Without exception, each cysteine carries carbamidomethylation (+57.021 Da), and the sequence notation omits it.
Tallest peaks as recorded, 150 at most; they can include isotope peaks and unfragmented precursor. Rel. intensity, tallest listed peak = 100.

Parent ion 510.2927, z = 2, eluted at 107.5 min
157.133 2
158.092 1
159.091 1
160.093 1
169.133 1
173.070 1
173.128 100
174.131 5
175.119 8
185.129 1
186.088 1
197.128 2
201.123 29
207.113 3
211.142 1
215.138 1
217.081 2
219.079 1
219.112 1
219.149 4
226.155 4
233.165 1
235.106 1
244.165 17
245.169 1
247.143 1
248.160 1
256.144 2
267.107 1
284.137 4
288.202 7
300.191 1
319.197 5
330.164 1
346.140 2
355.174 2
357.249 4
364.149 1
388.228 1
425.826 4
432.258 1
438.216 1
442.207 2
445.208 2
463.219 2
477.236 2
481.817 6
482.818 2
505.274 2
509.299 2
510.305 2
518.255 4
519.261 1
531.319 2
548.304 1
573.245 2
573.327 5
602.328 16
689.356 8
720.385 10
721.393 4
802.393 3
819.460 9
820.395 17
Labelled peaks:
y2+	244.165
y3+	357.249
y5+	573.327
y6+	720.385
y7+	819.460
b2+	201.123
b3+	300.191
y2-H2O+	226.155
a2+	173.128
internal-FS-CO	207.113
internal-LP	211.142
internal-SE	217.081
internal-VF-CO	219.149
internal-FS	235.106
internal-VF	247.143
internal-SEL	330.164
internal-FSE-H2O	346.140
internal-FSE	364.149
internal-VFSE	463.219
internal-FSEL	477.236
a2+ isotope	174.131
y2+ isotope	245.169
y6+ isotope	721.393
Plausible peptides:
* TVVFSELPK (near certain, 99%)
Mods: none | Matched intensity: 63% | Bonds covered: 5 of 8 | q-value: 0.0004 | Protein match: Probable AMP-binding enzyme (PA4198, Q9HWI3) | Neutral mass: 1018.571 Da
Likely interfering peptide: SIMSPWATK (2+, m/z 510.76): y2+ 248.160, y3+ 319.197, y4+ 505.274, y5+ 602.328, y6+ 689.356, y7+ 820.395

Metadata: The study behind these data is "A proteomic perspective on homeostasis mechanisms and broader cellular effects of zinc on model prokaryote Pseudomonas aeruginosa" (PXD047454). Sample from Pseudomonas aeruginosa PAO1. Conditions of this sample: material: cells; medium: M9 minimal medium; time: 16 h (mid-log phase). The proteins had been digested by trypsin. Data acquired on Q Exactive.